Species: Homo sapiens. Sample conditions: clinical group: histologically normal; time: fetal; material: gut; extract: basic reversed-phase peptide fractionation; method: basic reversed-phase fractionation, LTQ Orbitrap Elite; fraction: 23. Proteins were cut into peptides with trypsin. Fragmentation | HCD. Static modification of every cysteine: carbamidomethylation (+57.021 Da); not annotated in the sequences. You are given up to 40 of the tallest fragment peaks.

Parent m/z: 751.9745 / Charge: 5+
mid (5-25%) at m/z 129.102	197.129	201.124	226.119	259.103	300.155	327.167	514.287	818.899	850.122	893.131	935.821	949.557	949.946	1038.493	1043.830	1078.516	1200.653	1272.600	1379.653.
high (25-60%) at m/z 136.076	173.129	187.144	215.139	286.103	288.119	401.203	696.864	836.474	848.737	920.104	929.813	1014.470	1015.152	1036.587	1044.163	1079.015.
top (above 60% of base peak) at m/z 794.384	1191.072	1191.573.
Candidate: ITADLLSNGIDVYPQKEFDEDSEDRLVNEKFR
Est. probability: 90%
Also possible: n/a
PTMs: none | Formula: C164H255N43O58 | Precursor mass error: +0.9 ppm | Backbone bonds with an ion: 12 of 31 | Protein: Septin-9 (SEPTIN9, Q9UHD8)
Peak identities: 696.864 y11²⁺, 818.899 y13²⁺, 949.946 y15²⁺, 1014.470 y16²⁺, 1078.516 y17²⁺, 1191.072 y19²⁺, 794.384 y19³⁺, 1272.600 y20²⁺, 848.737 y20³⁺, 1379.653 y22²⁺, 920.104 y22³⁺, 1043.830 y26³⁺, 215.139 b2, 401.203 b4, 514.287 b5, 197.129 b2-H2O, 187.144 a2, 173.129 int LS-CO, 201.124 int LS, 226.119 int PQ, 259.103 int SNG, 288.119 int TAD, 300.155 int ADL, 136.076 imm Y, 1044.163 y26³⁺ iso1, 1079.015 y17²⁺ iso1, 1191.573 y19²⁺ iso1